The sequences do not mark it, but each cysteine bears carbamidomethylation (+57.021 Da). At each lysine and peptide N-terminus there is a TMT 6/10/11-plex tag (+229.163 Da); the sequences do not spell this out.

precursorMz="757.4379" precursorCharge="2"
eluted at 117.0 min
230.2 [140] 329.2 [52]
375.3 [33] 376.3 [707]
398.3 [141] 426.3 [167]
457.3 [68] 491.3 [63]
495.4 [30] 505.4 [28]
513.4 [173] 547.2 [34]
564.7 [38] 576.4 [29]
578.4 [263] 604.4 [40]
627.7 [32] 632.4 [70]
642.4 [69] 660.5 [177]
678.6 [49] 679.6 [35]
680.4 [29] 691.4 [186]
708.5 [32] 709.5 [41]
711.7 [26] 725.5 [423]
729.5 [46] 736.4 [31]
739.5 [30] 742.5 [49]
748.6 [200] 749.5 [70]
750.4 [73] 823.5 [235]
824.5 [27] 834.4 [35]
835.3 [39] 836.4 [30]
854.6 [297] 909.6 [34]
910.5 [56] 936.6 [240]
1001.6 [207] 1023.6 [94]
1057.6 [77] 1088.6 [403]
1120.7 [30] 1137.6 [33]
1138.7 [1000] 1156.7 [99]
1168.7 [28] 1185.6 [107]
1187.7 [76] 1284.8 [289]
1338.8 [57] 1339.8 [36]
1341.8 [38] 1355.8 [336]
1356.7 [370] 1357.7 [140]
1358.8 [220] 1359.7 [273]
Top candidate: PVSFYISDK (confident, 99%)
Mods: only the fixed ones | Chemical formula: C66[13C]8H114N12[15N]2O19 | Theoretical neutral mass: 1512.8594 Da | Matched intensity: 56% | Bonds covered: 8 of 8 | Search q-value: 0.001 | Source protein: Caspase activity and apoptosis inhibitor 1 (CAAP1, Q9H8G2) | Precursor neutral mass: 1512.861 Da | Stretches of unproven order: none
Assignments: y1 = 376.3 | y2 = 491.3 | y3 = 578.4 | y4 = 691.4 | y5 = 854.6 | y6 = 1001.6 | y7 = 1088.6 | y8 = 1187.7 | b2 = 426.3 | b3 = 513.4 | b4 = 660.5 | b5 = 823.5 | b6 = 936.6 | b7 = 1023.6 | b8 = 1138.7 | b3-H2O = 495.4 | b4-H2O = 642.4 | b8-H2O = 1120.7 | a2 = 398.3 | prec-H2O 2+ = 748.6 | b5 M+1 = 824.5

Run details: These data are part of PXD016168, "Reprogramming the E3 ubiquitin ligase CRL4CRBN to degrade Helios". The specimen is from Homo sapiens. For digestion, trypsin was used. The peptide ions were fragmented by CID; the mass spectrometer was Orbitrap Fusion Lumos. Fragment masses are of low resolution, good to about 0.5 m/z.